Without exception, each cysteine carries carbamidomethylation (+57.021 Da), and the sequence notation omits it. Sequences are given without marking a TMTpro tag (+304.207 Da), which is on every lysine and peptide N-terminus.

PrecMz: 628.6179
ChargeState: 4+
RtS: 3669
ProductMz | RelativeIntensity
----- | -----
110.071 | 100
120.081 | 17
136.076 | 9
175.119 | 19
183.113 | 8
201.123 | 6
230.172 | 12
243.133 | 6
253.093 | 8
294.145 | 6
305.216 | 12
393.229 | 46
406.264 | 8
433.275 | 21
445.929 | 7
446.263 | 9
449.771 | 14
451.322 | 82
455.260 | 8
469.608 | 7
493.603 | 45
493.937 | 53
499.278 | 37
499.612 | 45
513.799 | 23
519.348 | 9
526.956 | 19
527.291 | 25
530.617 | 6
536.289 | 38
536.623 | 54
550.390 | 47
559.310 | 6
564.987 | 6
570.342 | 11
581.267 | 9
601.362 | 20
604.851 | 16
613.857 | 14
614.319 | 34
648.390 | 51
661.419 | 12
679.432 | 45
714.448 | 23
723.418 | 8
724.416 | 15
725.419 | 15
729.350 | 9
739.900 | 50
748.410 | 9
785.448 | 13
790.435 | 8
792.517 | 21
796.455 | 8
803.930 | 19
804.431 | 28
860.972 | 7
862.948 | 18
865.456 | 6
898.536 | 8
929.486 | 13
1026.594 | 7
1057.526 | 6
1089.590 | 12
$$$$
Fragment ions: 110.071 (imm H) | 183.113 (int LS-H2O) | 201.123 (int LS) | 243.133 (int LE) | 253.093 (int HD) | 305.216 (cleaved tag) | 393.229 (b4(2+)) | 406.264 (b1) | 449.771 (b5(2+)) | 451.322 (y1) | 455.260 (b9(3+)) | 493.603 (b10(3+)) | 493.937 (b10(3+)+i) | 513.799 (b6(2+)) | 519.348 (b2) | 536.289 (b11(3+)) | 536.623 (b11(3+)+i) | 550.390 (y2) | 570.342 (b7(2+)) | 604.851 (b8-H2O(2+)) | 613.857 (b8(2+)) | 648.390 (b3) | 661.419 (y3-H2O) | 679.432 (y3) | 739.900 (b10(2+)) | 785.448 (b4) | 792.517 (y4) | 803.930 (b11(2+)) | 804.431 (b11(2+)+i) | 898.536 (b5) | 1026.594 (b6)
Sequences that fit:
#1 TLEHLQLSHDQLLEVK (prob. 99%)
Modifications: only the fixed ones
Formula: C100[13C]14H189N25[15N]4O33
Precursor mass error: +2.8 ppm
Cleavages seen: 15 of 15
Organism: Homo sapiens
Stretches of unproven order: none

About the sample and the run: Species sampled: Homo sapiens. Sample details: material: cells. Proteins were subjected to digestion with trypsin. Fragmentation method: HCD.